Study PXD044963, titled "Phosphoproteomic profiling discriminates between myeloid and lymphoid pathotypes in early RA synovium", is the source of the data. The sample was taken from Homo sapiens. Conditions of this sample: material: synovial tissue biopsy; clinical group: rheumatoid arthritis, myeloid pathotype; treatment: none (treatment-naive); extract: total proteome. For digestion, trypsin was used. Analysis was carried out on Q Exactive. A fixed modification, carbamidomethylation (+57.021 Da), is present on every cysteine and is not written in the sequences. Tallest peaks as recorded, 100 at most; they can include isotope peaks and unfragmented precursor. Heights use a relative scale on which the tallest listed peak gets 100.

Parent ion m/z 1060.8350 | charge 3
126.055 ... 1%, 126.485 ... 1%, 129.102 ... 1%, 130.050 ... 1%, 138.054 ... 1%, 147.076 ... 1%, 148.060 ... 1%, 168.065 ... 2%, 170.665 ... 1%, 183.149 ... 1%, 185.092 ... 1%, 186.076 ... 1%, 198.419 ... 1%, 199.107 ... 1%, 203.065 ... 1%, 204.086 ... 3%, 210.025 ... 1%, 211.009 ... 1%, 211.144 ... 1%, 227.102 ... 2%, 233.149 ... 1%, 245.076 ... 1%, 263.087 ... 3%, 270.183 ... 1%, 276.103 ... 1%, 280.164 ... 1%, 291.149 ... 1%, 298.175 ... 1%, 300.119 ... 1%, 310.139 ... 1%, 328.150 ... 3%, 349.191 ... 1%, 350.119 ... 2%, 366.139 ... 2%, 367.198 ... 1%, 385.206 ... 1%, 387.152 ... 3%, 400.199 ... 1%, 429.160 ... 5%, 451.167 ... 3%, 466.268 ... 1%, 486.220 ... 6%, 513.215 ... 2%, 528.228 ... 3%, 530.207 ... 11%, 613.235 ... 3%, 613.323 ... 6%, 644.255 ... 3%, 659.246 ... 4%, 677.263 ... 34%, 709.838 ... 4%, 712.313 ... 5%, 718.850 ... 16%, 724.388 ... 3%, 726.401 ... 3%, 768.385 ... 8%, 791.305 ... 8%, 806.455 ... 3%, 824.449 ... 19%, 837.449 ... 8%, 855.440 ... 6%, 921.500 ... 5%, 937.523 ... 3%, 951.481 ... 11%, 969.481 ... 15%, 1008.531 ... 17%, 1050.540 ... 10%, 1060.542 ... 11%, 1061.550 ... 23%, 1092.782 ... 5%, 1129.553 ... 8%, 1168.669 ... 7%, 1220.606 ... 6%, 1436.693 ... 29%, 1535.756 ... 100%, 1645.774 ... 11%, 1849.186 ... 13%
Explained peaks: 148.060: y1 | 263.087: y2 | 350.119: y3 | 451.167: y4 | 677.263: y6 | 791.305: y7 | 185.092: b2 | 387.152: b4 | 486.220: b5 | 824.449: b8 | 921.500: b9 | 1008.531: b10 | 1220.606: b12 | 1436.693: b14 | 718.850: b14^2 | 1535.756: b15 | 768.385: b15^2 | 130.050: y1-H2O | 245.076: y2-H2O | 659.246: y6-H2O | 709.838: b14-H2O^2 | 951.481: b19-H2O^2 | 183.149: int(PL-CO) | 199.107: int(PE-CO) | 203.065: int(SD) | 211.144: int(PL) | 227.102: int(PE) | 280.164: int(LPS-H2O) | 298.175: int(LPS) | 300.119: int(PSD) | 310.139: int(PET-H2O) | 328.150: int(PET) | 385.206: int(PLSS) | 429.160: int(PDTD) | 528.228: int(PDTDV) | 530.207: int(PETSD) | 613.323: int(PLSSVE)
Peptide call: SPSDVKPLPSPDTDVPLSSVEIENPETSDQ[Deamidated], fairly confident
Molecular formula: C135H214N32O56
Calculated monoisotopic mass: 3179.4881 Da
Error: -1.6 ppm
Intensity explained: 67%
Bonds covered: 15 of 29
Source protein: Glycophorin-A (GYPA, P02724)
Taxon: Homo sapiens
Neutral mass: 3179.483 Da
Order not fixed by the main ion series: S1-P2, S3-D4, K6-L8, P11-D12, T13-D14, P16-E23, P25-E26